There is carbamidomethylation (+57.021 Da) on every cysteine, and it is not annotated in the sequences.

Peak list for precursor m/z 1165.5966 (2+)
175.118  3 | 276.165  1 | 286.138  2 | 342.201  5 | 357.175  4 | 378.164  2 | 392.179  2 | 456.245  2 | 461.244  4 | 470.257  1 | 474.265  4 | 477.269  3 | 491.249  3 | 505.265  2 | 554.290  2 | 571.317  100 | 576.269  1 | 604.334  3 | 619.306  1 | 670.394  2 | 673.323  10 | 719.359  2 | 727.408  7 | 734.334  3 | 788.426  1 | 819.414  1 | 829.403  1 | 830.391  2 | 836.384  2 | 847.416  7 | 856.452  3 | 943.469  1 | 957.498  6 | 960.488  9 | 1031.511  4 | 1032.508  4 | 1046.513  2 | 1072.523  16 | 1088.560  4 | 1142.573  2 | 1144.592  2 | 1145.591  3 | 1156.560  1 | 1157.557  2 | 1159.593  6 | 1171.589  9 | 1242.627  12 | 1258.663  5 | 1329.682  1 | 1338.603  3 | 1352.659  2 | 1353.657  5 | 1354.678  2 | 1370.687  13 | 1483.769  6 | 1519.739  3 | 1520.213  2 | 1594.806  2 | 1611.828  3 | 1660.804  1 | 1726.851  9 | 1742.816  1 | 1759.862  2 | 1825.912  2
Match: ILDYVDQLQAVDTEGVPPTTR
Posterior probability: 0.99
Modified residues: none; Monoisotopic mass: 2329.1802 Da; Cleavages seen: 17 of 20; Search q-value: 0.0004; Neutral mass: 2329.179 Da; Residues whose order the peaks leave open: I1-D3, P18-T19
Marked peaks: 175.118 -> y1, 276.165 -> y2, 474.265 -> y4, 571.317 -> y5, 727.408 -> y7, 856.452 -> y8, 957.498 -> y9, 1072.523 -> y10, 1171.589 -> y11, 1242.627 -> y12, 1370.687 -> y13, 1483.769 -> y14, 1611.828 -> y15, 1726.851 -> y16, 1825.912 -> y17, 342.201 -> b3, 505.265 -> b4, 604.334 -> b5, 719.359 -> b6, 847.416 -> b7, 1088.560 -> b9, 1159.593 -> b10, 1258.663 -> b11, 1660.804 -> b15, 1759.862 -> b16, 554.290 -> y5-17, 1353.657 -> y13-17, 1594.806 -> y15-17, 829.403 -> b7-18, 830.391 -> b7-17, 943.469 -> b8-17, 1142.573 -> b10-17, 477.269 -> a4, 286.138 -> int. AVD, 357.175 -> int. DQL, 378.164 -> int. DYV, 392.179 -> int. LDY, 456.245 -> int. VDQL, 491.249 -> int. LDYV

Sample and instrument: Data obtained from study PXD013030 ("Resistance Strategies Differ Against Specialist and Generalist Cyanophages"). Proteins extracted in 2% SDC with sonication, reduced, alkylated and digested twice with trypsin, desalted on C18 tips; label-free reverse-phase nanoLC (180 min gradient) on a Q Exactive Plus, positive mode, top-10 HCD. Digestion enzyme: trypsin. For these spectra the fragmentation method was HCD.